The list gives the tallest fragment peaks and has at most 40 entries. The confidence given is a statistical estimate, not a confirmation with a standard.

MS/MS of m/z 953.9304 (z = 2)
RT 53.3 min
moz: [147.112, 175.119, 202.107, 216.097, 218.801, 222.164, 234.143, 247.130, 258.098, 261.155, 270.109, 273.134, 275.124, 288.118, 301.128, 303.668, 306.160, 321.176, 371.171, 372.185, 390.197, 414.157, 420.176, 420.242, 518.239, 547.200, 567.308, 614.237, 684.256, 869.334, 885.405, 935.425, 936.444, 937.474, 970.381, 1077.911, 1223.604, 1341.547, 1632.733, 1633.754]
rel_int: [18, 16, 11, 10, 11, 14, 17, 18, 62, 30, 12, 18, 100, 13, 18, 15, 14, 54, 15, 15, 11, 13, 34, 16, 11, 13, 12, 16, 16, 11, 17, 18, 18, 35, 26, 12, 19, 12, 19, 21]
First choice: HHYMDGQTPC(cam)LFVSSK
P(correct): 0.99
Mods: carbamidomethylation on C10
Error: -2.1 ppm
Intensity explained: 59%
Bond coverage: 11 of 15
Organism: Homo sapiens
Observed mass: 1905.846 Da
Order taken from the database: Y3-D5, G6-Q7, P9-C10
Labelled peaks:
m/z 147.11: y1
m/z 234.14: y2
m/z 247.13: a2
m/z 273.13: int(HY-28)
m/z 275.12: b2
m/z 301.13: int(HY)
m/z 321.18: y3
m/z 371.17: int(PC(cam)L)
m/z 420.18: b3-18
m/z 420.24: y4
m/z 518.24: int(PC(cam)LF)
m/z 567.31: y5
m/z 614.24: b10^2
m/z 684.26: b5
m/z 869.33: b7
m/z 885.41: y15^2
m/z 937.47: y8
m/z 970.38: b8
m/z 1223.60: y11
m/z 1632.73: y14

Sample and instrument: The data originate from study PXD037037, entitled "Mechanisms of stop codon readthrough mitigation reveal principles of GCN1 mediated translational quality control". Species in the dataset: Caenorhabditis elegans and Homo sapiens. The peptides result from digestion with trypsin. Acquisition details: instrument Q Exactive HF, fragmentation HCD.